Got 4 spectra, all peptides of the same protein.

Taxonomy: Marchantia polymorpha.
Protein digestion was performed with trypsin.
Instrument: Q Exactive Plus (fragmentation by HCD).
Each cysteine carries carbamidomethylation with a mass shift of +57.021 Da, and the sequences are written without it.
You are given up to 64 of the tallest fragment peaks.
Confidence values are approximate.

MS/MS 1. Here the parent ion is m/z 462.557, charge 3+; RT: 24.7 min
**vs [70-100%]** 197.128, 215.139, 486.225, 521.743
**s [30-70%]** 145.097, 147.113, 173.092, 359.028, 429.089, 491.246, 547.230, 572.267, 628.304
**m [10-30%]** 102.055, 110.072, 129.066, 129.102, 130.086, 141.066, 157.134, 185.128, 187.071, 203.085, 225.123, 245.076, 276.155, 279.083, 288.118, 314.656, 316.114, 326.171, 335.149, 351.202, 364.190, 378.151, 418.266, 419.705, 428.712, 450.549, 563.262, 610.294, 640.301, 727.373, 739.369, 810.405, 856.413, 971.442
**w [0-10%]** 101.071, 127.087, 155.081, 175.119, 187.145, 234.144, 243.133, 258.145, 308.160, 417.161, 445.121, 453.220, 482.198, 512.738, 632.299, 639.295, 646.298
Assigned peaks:
ion	m/z
y1	147.113
y2	276.155
y4	491.246
y5	628.304
y5^2+	314.656
y6	727.373
y6^2+	364.190
y7	856.413
y7^2+	428.712
y8	971.442
y8^2+	486.225
y9^2+	521.743
y10^2+	572.267
b2	243.133
y1-H2O	129.102
y1-NH3	130.086
y2-H2O	258.145
y5-H2O	610.294
y7-H2O^2+	419.705
y9-H2O^2+	512.738
y10-H2O^2+	563.262
b2-H2O	225.123
b3-H2O	326.171
a1	102.055
a2	215.139
int TA-CO	145.097
int TA-H2O	155.081
int TA	173.092
int AD	187.071
int DE	245.076
int TAD	288.118
int ADE	316.114
int TADE	417.161
int HSQE	482.198
immonium Q	101.071
immonium H	110.072
Peptide: ELTADEVHSQEK, 99%

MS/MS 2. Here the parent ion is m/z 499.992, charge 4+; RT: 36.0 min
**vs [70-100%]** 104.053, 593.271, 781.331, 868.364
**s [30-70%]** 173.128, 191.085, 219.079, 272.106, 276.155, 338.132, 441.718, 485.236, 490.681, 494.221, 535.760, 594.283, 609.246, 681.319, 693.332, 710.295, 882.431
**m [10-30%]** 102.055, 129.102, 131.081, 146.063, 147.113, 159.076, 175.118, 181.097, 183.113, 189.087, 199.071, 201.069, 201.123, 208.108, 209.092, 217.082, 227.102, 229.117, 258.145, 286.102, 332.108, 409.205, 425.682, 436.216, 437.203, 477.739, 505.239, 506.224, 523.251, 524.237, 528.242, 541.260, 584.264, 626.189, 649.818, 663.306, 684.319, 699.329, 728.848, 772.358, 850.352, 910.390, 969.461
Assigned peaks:
ion	m/z
y1	147.113
y2	276.155
y4	528.242
y7	882.431
y7^2+	441.718
y8	969.461
y8^2+	485.236
y9^2+	535.760
y10^2+	593.271
y11^2+	649.818
y12^2+	693.332
y13^2+	728.848
y14^2+	772.358
b5	541.260
b7	699.329
y1-H2O	129.102
y2-H2O	258.145
y10-H2O^2+	584.264
y12-H2O^2+	684.319
b2-H2O	208.108
b2-NH3	209.092
b3-NH3	338.132
b4-H2O	436.216
b4-NH3	437.203
b5-H2O	523.251
b5-NH3	524.237
b6-H2O	594.283
b7-H2O	681.319
int SA-CO	131.081
int SA	159.076
int SL-CO	173.128
int SL-H2O	183.113
int TS	189.087
int DT-H2O	199.071
int SL	201.123
int DT	217.082
int PE	227.102
int EV	229.117
immonium E	102.055
Peptide: QPEVSASLDTSPEKHDEK, 99%
Probably co-isolated: MSATDGMMR, 2+, precursor 500.21. Ions: y1 175.118, b2 219.079, y4 494.221, y5 609.246, y6 710.295, y7 781.331, y8 868.364

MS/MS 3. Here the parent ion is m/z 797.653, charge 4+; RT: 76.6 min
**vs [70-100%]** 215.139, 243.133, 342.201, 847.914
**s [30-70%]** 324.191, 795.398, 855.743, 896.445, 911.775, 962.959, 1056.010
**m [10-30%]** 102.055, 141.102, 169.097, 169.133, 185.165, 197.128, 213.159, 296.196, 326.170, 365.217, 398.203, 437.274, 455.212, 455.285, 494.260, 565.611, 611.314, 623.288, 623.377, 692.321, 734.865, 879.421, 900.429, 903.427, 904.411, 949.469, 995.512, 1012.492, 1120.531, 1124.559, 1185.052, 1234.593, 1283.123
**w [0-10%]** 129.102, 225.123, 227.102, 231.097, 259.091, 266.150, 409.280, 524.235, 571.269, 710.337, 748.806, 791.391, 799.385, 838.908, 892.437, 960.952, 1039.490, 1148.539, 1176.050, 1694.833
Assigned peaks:
ion	m/z
y5	611.314
y7	795.398
y7^2+	398.203
y8	896.445
y9	995.512
y10	1124.559
y13^2+	734.865
y14^2+	799.385
y15	1694.833
y15^2+	847.914
y15^3+	565.611
y17^2+	962.959
y18^2+	1012.492
y19^2+	1056.010
y20^2+	1120.531
y21^2+	1185.052
y22^2+	1234.593
y23^2+	1283.123
y23^3+	855.743
y24^3+	879.421
y25^3+	911.775
y26^3+	949.469
b2	243.133
b3	342.201
b4	455.285
b6	623.377
y1-H2O	129.102
y15-H2O^2+	838.908
y16-H2O^2+	903.427
y21-H2O^2+	1176.050
b2-H2O	225.123
b3-H2O	324.191
b4-H2O	437.274
a1	102.055
a2	215.139
int PA-CO	141.102
int PA	169.097
int PV-CO	169.133
int IV-CO	185.165
int PV	197.128
int IV	213.159
int EP	227.102
int TE	231.097
int EE	259.091
int PAP	266.150
int PVE	326.170
int PAPV	365.217
int PVEE	455.212
int PAPVE	494.260
int PESEK	571.269
Peptide: EIVLPAPVEESVTEPESEKEVTPSPTHEK, 99%

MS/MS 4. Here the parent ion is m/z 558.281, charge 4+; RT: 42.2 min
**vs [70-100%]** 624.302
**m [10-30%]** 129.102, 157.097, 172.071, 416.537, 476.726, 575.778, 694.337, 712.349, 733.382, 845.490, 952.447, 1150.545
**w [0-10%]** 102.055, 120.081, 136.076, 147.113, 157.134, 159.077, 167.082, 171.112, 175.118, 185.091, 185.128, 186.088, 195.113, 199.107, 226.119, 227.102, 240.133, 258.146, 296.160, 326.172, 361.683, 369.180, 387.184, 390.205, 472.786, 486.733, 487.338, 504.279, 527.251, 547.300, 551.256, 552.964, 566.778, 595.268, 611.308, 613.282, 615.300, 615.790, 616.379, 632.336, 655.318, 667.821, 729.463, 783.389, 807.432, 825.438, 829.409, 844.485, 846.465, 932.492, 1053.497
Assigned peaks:
ion	m/z
y1	147.113
y4	527.251
y5	655.318
y8	952.447
y8^2+	476.726
y9	1053.497
y10	1150.545
y10^2+	575.778
y11^2+	624.302
y11^3+	416.537
y12^2+	667.821
b2	258.146
b3	387.184
b5	613.282
b6	712.349
b7	825.438
y1-H2O	129.102
y10-H2O^2+	566.778
y11-NH3^2+	615.790
b2-H2O	240.133
b3-H2O	369.180
b3-H2O^2+	185.091
b5-H2O	595.268
b6-H2O	694.337
b7-H2O	807.432
a1	102.055
int IA-CO	157.134
int AS	159.077
int PT-CO	171.112
int IA	185.128
int PP	195.113
int PT	199.107
int EP	227.102
int PPT	296.160
int PEV	326.172
Peptide: EKEPEVIASPPTPAEQHNEK, 99%
Probably co-isolated: GNVDIEALRK, 2+, precursor 557.81. Ions: b2 172.071, y4 487.338, y5 616.379, y6 729.463, y7 844.485

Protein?
Uncharacterized protein (MARPO_0081s0068, A0A2R6WKH0).